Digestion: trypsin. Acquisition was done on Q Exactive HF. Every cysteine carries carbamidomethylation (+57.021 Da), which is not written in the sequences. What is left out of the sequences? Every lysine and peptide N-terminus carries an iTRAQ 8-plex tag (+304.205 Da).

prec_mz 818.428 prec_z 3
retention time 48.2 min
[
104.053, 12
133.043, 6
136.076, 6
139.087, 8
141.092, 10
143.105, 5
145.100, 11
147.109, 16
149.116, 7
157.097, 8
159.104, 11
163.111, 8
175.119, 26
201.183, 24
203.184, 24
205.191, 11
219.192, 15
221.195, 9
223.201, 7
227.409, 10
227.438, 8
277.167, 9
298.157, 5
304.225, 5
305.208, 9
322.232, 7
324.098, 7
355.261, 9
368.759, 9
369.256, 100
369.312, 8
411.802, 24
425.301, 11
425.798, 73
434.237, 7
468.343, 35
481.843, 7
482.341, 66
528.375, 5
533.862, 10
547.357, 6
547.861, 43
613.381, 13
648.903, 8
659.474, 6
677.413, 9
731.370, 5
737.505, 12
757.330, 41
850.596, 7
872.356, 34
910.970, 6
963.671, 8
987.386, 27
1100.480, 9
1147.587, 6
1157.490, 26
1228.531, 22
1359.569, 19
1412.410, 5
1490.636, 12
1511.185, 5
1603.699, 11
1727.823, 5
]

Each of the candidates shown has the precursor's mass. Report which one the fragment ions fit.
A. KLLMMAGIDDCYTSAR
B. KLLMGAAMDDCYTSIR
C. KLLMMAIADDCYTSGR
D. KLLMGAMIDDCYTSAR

Answer: A (KLLMMAGIDDCYTSAR). Matched b and y ions: 21 for A, 11 for B, 15 for C and 17 for D.

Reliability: 99%
Identified fragments:
104.053: Imm-M
133.043: Imm-C(cam)
136.076: Imm-Y
175.119: y1
369.256: b1++
425.798: b2++
434.237: y4
482.341: b3++
547.861: b4++
613.381: b5++
648.903: b6++
677.413: b7++
737.505: b1
757.330: y6
850.596: b2
872.356: y7
963.671: b3
987.386: y8
1100.480: y9
1157.490: y10
1228.531: y11
1359.569: y12
1490.636: y13
1603.699: y14